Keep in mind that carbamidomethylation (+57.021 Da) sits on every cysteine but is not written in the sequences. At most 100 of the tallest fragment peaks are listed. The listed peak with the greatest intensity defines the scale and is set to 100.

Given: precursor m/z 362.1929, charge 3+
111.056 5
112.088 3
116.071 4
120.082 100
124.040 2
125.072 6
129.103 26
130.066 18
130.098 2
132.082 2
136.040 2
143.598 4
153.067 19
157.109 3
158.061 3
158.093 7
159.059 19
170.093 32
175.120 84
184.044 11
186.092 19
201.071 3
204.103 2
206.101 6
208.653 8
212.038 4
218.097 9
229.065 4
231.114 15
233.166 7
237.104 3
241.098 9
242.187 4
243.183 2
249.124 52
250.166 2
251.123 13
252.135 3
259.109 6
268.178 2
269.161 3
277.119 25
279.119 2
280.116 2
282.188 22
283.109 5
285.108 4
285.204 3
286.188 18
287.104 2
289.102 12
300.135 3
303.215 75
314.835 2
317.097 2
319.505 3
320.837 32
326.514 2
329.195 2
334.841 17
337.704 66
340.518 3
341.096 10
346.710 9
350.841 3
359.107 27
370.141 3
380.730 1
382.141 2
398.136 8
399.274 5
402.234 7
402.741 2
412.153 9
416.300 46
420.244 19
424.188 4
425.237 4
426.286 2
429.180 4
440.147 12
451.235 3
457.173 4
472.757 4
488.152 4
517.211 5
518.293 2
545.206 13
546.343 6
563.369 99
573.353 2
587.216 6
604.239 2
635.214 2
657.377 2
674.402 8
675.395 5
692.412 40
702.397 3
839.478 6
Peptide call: NMFEFLKR - high, 99%
Molecular formula: C50H77N13O12S | Theoretical neutral mass: 1083.5535 Da | Cleavages seen: 6 of 7 | Measured neutral mass: 1083.557 Da | Stretches of unproven order: N1-M2
Ion assignments:
immonium R-NH3 112.088
immonium F 120.082
y2-NH3²⁺ 143.598
y1-H2O 157.109
y1-NH3 158.093
y1 175.120
y3²⁺ 208.653
a2 218.097
b2-NH3 229.065
int LK 242.187
int FE-CO 249.124
int MF-CO 251.123
int FE-H2O 259.109
int FE 277.119
int MF 279.119
y4²⁺ 282.188
y2-H2O 285.204
y2-NH3 286.188
y2 303.215
y5-H2O²⁺ 337.704
y5²⁺ 346.710
y3-NH3 399.274
y3 416.300
y6²⁺ 420.244
int FEF 424.188
y4-NH3 546.343
y4 563.369
y5-H2O 674.402
y5 692.412
y6 839.478

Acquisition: The sample is from Homo sapiens. Digest: trypsin. Method used for fragmentation: HCD.